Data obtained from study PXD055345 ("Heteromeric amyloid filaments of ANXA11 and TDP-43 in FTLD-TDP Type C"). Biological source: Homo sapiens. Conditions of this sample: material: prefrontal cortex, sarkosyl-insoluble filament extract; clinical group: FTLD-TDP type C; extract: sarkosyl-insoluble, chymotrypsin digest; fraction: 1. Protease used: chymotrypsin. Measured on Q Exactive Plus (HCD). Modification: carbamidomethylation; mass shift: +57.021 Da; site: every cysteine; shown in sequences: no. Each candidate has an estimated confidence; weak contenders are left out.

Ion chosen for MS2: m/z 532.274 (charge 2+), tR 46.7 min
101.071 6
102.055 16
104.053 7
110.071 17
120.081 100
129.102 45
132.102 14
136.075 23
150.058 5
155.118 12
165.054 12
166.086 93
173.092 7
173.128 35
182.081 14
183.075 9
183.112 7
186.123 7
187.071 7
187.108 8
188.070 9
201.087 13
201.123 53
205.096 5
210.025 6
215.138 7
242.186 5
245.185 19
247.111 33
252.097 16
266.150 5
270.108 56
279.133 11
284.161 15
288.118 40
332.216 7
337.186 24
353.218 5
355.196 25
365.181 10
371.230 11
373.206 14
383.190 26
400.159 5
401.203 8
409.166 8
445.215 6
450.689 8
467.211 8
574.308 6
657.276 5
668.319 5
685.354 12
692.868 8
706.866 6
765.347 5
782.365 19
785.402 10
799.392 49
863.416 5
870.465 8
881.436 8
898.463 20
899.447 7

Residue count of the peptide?
It contains 9 residues.

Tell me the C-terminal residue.
Phenylalanine (F).

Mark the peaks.
166.09 y1 +F; 242.19 b2 +KL; 371.23 b3 +E; 685.35 b6 +QGE; 799.39 b7 +N; 898.46 b8 +V; 353.22 b3-H2O; 668.32 b6-NH3; 782.37 b7-NH3; 881.44 b8-NH3; 870.47 a8; 101.07 immonium Q; 102.06 immonium E; 120.08 immonium F

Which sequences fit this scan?
KLEQGENVF (99%)

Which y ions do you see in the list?
y1.

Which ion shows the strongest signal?
What appears at m/z 120.081 is immonium F, namely the immonium ion of phenylalanine.

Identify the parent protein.
Complement C1q subcomponent subunit B (C1QB, P02746), residues 215 to 223.